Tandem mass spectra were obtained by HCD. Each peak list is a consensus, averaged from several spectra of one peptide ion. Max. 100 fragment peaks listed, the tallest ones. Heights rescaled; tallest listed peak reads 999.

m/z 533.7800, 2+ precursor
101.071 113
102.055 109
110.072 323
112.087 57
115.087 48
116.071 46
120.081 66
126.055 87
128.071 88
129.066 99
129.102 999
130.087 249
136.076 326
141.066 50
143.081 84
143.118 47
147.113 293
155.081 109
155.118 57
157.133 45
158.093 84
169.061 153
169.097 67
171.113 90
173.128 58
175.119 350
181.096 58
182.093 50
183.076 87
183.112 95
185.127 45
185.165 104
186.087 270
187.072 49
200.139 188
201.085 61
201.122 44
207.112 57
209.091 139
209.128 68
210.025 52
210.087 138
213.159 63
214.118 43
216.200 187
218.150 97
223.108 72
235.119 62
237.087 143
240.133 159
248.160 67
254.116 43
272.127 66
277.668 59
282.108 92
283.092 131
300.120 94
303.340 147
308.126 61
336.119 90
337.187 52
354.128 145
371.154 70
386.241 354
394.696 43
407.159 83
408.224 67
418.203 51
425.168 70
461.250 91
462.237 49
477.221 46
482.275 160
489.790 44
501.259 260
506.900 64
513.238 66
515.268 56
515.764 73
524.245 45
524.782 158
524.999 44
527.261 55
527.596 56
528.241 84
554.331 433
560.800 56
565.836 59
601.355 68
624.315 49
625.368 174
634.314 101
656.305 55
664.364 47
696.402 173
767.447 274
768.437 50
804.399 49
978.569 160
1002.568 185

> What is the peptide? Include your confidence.
[+42.0106]-QEAAAPAPAAK
Reliability: 99%
Could also be: -

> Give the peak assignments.
| m/z | ion |
|---|---|
| 129.102 | y1-H2O |
| 554.331 | y6 |
| 386.241 | y4 |
| 147.113 | y1 |
| 767.447 | y9 |
| 130.087 | y1-NH3 |
| 200.139 | y2-H2O |
| 625.368 | y7 |
| 696.402 | y8 |
| 240.133 | internal AAP |
| 524.782 | precursor-H2O++ |
| 354.128 | b3-NH3 |
| 283.092 | b2-NH3 |
| 101.071 | imm Q |
| 102.055 | imm E |
| 218.150 | y2 |
| 300.120 | b2 |
| 282.108 | b2-H2O |
| 143.081 | a1 |
| 425.168 | b4-NH3 |
| 371.154 | b3 |
| 408.224 | internal PAPAA |
| 272.127 | a2 |
| 513.238 | b5 |
| 277.668 | y6++ |
| 337.187 | internal APAP |
| 201.122 | y2-NH3 |
| 214.118 | internal AAA |

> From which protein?
Dihydrolipoyllysine-residue acetyltransferase component of pyruvate dehydrogenase complex (aceF, P06959), residues 292 to 302.